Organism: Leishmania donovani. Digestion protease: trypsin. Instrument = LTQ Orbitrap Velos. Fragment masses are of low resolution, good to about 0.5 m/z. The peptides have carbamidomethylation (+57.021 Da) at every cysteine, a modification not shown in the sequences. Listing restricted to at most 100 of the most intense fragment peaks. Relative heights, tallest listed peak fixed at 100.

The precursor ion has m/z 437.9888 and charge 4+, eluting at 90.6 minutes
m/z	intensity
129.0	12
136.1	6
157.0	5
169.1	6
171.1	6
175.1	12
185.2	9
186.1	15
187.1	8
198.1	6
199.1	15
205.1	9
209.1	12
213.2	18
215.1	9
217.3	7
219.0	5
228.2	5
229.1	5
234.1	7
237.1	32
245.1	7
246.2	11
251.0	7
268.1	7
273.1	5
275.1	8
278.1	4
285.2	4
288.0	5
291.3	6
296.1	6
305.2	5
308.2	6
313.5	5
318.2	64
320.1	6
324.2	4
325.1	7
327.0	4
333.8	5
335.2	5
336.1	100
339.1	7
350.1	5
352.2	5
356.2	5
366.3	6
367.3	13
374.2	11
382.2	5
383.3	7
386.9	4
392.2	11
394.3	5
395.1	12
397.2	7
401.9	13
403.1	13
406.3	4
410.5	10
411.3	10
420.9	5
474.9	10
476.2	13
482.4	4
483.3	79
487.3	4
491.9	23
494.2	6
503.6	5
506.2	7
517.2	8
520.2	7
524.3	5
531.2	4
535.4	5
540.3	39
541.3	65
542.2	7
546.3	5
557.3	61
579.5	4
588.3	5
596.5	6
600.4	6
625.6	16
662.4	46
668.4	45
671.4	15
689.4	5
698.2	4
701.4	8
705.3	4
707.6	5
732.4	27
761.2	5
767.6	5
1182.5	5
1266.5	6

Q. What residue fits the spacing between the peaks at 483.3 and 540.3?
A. Difference 57.0, in line with glycine (G) (residue mass 57.0).

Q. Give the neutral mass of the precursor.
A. Neutral mass = 4 × (m/z − 1.00728) = 1747.926 Da.

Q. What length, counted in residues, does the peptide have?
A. Residues: 15.

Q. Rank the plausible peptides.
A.
1) HVVFGQVLHGYEHVK | 0.99

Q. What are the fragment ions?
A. Y immonium = 136.1, a2 = 209.1, y2-H2O = 228.2, b2 = 237.1, y2 = 246.2, a3 = 308.2, b3-H2O = 318.2, b3 = 336.1, y3 = 383.3, b4 = 483.3, y8++ = 491.9, b5 = 540.3, y9++ = 541.3, b6 = 668.4, y6 = 732.4